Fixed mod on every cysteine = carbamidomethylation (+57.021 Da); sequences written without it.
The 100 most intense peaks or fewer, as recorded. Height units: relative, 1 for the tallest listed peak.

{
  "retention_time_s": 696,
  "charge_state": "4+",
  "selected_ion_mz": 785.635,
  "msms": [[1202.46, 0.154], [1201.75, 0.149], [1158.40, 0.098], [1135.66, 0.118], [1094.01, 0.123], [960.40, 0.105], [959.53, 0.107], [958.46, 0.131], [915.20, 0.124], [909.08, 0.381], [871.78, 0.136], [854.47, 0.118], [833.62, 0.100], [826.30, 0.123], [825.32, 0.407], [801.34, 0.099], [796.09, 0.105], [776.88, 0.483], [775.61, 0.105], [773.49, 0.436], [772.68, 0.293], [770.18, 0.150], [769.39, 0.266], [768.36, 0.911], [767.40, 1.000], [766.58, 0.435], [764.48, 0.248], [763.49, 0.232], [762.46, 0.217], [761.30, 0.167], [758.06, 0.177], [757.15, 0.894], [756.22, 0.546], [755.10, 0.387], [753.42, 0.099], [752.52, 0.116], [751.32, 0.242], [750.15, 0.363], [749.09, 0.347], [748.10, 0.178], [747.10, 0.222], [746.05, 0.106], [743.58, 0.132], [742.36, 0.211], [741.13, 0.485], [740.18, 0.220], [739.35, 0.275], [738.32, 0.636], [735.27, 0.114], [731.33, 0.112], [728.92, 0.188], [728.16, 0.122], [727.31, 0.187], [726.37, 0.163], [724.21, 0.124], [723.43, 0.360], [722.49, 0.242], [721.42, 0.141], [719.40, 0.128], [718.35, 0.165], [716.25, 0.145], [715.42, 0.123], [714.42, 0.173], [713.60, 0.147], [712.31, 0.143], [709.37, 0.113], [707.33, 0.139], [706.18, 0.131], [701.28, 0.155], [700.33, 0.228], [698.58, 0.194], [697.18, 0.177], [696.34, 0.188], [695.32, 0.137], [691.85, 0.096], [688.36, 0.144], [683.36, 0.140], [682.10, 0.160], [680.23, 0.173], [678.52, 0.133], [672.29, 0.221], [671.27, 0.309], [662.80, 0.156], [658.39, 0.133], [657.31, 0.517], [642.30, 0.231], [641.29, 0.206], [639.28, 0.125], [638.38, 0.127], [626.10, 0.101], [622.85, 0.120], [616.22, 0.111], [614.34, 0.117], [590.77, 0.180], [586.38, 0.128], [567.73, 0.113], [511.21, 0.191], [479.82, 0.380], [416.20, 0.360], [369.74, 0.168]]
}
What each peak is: 416.20 y4; 641.29 y6 +PQ; 738.32 y7 +P; 825.32 y8 +S; 642.30 b7; 757.15 b15²⁺; 915.20 b18²⁺ +NDS; 1094.01 b21²⁺ +EQT; 909.08 b26³⁺; 511.21 b6-H2O; 826.30 y8 iso1
Leading candidate: KGSQGAIPPPDKAQHNDSEQTQSPPQPGSR
Match confidence: probable
Mods: none
Calculated mass: 3138.5079 Da
Share of listed intensity explained: 17%
Backbone bonds with an ion: 8 of 29
Measured neutral mass: 3138.511 Da

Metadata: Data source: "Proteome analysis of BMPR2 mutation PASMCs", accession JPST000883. Organism(s): Mus musculus. Recorded for this sample: material: pulmonary artery smooth muscle cells; genotype: BMPR2 mutant, PERK conditional knockout; treatment: hypoxia. Cleaved with trypsin. Mass spectrometer: Orbitrap Fusion ETD. Low-resolution MS/MS; allow 0.5 m/z on fragment masses.